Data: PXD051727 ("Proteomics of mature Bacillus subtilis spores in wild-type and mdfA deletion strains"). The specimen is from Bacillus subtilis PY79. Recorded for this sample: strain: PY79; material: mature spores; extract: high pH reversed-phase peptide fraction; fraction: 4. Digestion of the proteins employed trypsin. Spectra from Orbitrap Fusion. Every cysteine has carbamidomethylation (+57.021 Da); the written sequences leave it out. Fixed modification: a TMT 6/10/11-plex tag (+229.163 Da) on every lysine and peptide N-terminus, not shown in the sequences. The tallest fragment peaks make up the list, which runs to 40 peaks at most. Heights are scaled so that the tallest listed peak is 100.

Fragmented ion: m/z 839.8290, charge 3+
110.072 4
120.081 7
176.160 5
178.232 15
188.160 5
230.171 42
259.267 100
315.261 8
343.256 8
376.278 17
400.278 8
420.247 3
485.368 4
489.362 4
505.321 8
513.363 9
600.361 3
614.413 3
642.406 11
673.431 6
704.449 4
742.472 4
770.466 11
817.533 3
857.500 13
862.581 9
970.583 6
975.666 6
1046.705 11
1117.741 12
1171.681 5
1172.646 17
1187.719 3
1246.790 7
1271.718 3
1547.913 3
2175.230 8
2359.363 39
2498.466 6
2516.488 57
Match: IGIEQSLSDVEAALKEK, 0.99
Modifications: only the fixed ones
Elemental formula: C103[13C]12H196N23[15N]3O35
Calculated mass: 2516.4670 Da
Bonds covered: 15 of 16
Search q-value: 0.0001
Source protein: UPF0180 protein YkuS (ykuS, O34783)
Protein positions: 5-21
Organism: Bacillus subtilis
Neutral mass: 2516.465 Da
Stretches of unproven order: S8-D9
Peak assignments:
m/z 376.278: y(1)
m/z 505.321: y(2)
m/z 862.581: y(3)
m/z 975.666: y(4)
m/z 1046.705: y(5)
m/z 1117.741: y(6)
m/z 1246.790: y(7)
m/z 673.431: y(8)^2
m/z 1547.913: y(10)
m/z 2175.230: y(16)
m/z 343.256: b(1)
m/z 400.278: b(2)
m/z 513.363: b(3)
m/z 642.406: b(4)
m/z 770.466: b(5)
m/z 857.500: b(6)
m/z 970.583: b(7)
m/z 1172.646: b(9)
m/z 1271.718: b(10)
m/z 315.261: a(1)
m/z 485.368: a(3)
m/z 614.413: a(4)
m/z 742.472: a(5)
m/z 230.171: tag ion